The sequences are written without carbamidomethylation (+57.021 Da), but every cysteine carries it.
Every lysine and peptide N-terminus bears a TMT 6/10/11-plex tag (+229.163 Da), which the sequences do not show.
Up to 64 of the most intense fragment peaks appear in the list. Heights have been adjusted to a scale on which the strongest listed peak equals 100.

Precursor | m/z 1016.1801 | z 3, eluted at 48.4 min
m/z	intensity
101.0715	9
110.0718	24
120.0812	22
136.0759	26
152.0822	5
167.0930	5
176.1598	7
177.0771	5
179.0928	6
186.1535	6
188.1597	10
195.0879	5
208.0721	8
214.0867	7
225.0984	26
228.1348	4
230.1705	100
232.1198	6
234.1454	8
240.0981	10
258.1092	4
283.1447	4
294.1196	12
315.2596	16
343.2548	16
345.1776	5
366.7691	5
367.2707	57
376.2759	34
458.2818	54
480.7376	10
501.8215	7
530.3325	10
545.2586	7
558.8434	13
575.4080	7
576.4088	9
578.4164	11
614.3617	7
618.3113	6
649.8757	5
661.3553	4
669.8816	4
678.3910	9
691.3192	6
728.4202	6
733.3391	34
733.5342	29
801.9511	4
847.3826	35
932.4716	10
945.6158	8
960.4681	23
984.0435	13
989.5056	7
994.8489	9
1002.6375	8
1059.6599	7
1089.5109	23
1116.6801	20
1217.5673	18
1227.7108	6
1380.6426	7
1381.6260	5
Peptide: IDCDNLEQYFM[Oxidation]QQGGGPDKK, probability 0.99
Modifications: oxidation on M11
Formula: C123[13C]12H211N30[15N]3O42S2
Monoisotopic mass: 3045.5144 Da
Explained intensity: 72%
Neutral mass: 3045.518 Da
Order taken from the database: F10-Q13, P17-D18
Explained peaks:
101.07  Imm-Q
120.08  Imm-F
136.08  Imm-Y
228.13  int. NL
230.17  tag ion
240.10  int. EQ-H2O
258.11  int. EQ
315.26  a1
343.25  b1
367.27  y2++
376.28  y1
458.28  b2
501.82  y5++
530.33  y6++
558.84  y7++
614.36  y8-NH3++
618.31  b3
678.39  y9-NH3++
733.34  b4
733.53  y2
847.38  b5
932.47  a6
945.62  y4
960.47  b6
994.85  precursor-CH4SO+++
1002.64  y5
1059.66  y6
1089.51  b7
1116.68  y7
1217.57  b8
1227.71  y8-NH3
1380.64  b9

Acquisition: Source species: Mus musculus. Protease used: trypsin. The instrument was Q Exactive, and the fragmentation method was HCD.